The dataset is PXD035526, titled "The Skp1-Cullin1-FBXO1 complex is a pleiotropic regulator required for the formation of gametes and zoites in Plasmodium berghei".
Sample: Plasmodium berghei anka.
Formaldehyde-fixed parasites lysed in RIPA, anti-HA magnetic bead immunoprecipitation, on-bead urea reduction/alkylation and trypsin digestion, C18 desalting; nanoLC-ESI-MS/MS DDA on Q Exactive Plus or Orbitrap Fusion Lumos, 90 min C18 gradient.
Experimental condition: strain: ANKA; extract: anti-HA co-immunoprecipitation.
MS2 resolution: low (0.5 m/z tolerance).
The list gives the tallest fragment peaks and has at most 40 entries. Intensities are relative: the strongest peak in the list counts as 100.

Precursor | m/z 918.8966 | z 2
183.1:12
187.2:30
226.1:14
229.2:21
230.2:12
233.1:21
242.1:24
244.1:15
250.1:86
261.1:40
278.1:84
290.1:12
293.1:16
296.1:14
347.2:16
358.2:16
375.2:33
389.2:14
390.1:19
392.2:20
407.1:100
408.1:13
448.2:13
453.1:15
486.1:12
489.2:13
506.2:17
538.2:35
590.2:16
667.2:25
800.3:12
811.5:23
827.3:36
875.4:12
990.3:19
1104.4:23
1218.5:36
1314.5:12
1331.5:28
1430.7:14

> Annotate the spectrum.
y2 +NK (261.1), y3 +N (375.2), y4 +Y (538.2), y5 +E (667.2), y6 +C(cam) (827.3), y7 +Y (990.3), y8 +N (1104.4), y9 +N (1218.5), y10 +L (1331.5), y11 +V (1430.7), b2 +NY (278.1), b3 +E (407.1), b4 +V (506.2), y2-NH3 (244.1), y3-NH3 (358.2), y10-NH3 (1314.5), b3-H2O (389.2), b3-NH3 (390.1), b4-NH3 (489.2), a2 (250.1), b3 13C (408.1)

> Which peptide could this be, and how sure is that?
NYEVLNNYC(cam)EYNNK [99%]

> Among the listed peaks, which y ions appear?
y2, y3, y4, y5, y6, y7, y8, y9, y10 and y11.

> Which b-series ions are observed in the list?
b2, b3 and b4.